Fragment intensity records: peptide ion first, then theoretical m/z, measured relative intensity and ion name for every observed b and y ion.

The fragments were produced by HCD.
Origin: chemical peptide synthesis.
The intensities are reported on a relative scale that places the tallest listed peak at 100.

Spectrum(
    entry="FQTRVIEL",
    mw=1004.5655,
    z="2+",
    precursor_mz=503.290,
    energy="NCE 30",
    peak_list=[(132.10, 60, "y1"), (276.13, 38, "b2"), (316.68, 6, "b5 2+"), (373.22, 9, "b6 2+"), (437.74, 12, "b7 2+"), (629.40, 10, "y5"), (632.35, 36, "b5"), (730.45, 100, "y6"), (745.44, 71, "b6"), (858.50, 24, "y7"), (874.48, 59, "b7")]
)

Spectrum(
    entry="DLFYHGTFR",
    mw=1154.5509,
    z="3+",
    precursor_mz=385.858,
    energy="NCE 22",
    peak_list=[(175.12, 1, "y1"), (229.12, 10, "b2"), (309.16, 64, "y5 2+"), (322.19, 1, "y2"), (390.69, 36, "y6 2+"), (423.24, 2, "y3"), (464.23, 100, "y7 2+"), (480.26, 28, "y4"), (520.77, 5, "y8 2+"), (617.32, 21, "y5"), (780.38, 3, "y6")]
)

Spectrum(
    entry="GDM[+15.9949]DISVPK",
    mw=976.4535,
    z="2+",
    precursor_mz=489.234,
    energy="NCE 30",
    peak_list=[(147.11, 14, "y1"), (173.06, 7, "b2"), (244.17, 100, "y2"), (320.09, 7, "b3"), (343.23, 6, "y3"), (403.21, 11, "y7 2+"), (430.27, 20, "y4"), (435.12, 8, "b4"), (543.35, 12, "y5"), (548.20, 2, "b5"), (635.23, 2, "b6"), (658.38, 23, "y6"), (805.41, 9, "y7")]
)

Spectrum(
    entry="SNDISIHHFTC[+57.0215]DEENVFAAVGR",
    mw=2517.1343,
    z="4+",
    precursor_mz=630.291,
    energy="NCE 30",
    peak_list=[(175.12, 8, "y1"), (202.08, 6, "b2"), (232.14, 11, "y2"), (310.68, 11, "y6 2+"), (317.11, 14, "b3"), (331.21, 21, "y3"), (402.25, 57, "y4"), (430.19, 3, "b4"), (473.28, 100, "y5"), (620.35, 94, "y6"), (714.30, 27, "b12 2+"), (719.42, 8, "y7"), (767.37, 5, "b7"), (778.83, 31, "b13 2+"), (843.35, 53, "b14 2+"), (900.37, 91, "b15 2+"), (904.43, 5, "b8"), (949.90, 31, "b16 2+"), (1051.50, 6, "b9"), (1152.54, 2, "b10")]
)

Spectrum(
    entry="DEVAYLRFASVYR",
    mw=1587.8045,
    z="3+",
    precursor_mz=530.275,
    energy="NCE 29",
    peak_list=[(175.12, 2, "y1"), (245.08, 44, "b2"), (344.15, 8, "b3"), (415.18, 2, "b4"), (449.75, 3, "y7 2+"), (506.29, 10, "y8 2+"), (524.28, 4, "y4"), (587.82, 32, "y9 2+"), (623.34, 100, "y10 2+"), (672.87, 79, "y11 2+"), (742.39, 3, "y6")]
)

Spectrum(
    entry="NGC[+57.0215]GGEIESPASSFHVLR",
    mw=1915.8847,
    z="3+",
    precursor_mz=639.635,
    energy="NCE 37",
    peak_list=[(172.07, 30, "b2"), (175.12, 21, "y1"), (262.67, 5, "y4 2+"), (288.20, 18, "y2"), (332.10, 27, "b3"), (336.20, 4, "y5 2+"), (379.72, 3, "y6 2+"), (387.27, 17, "y3"), (389.12, 2, "b4"), (423.24, 11, "y7 2+"), (458.75, 9, "y8 2+"), (507.28, 50, "y9 2+"), (524.33, 29, "y4"), (550.80, 19, "y10 2+"), (575.19, 3, "b6"), (615.32, 3, "y11 2+"), (671.40, 20, "y5"), (671.86, 2, "y12 2+"), (758.43, 29, "y6"), (845.46, 59, "y7"), (916.50, 40, "y8"), (1013.55, 100, "y9"), (1100.58, 54, "y10"), (1229.63, 31, "y11"), (1342.71, 3, "y12")]
)

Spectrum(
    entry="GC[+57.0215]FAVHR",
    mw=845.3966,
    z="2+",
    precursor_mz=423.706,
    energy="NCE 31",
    peak_list=[(175.12, 36, "y1"), (218.06, 47, "b2"), (241.65, 2, "y4 2+"), (312.18, 27, "y2"), (315.18, 9, "y5 2+"), (365.13, 11, "b3"), (395.19, 6, "y6 2+"), (411.25, 34, "y3"), (436.16, 4, "b4"), (482.28, 73, "y4"), (629.35, 100, "y5")]
)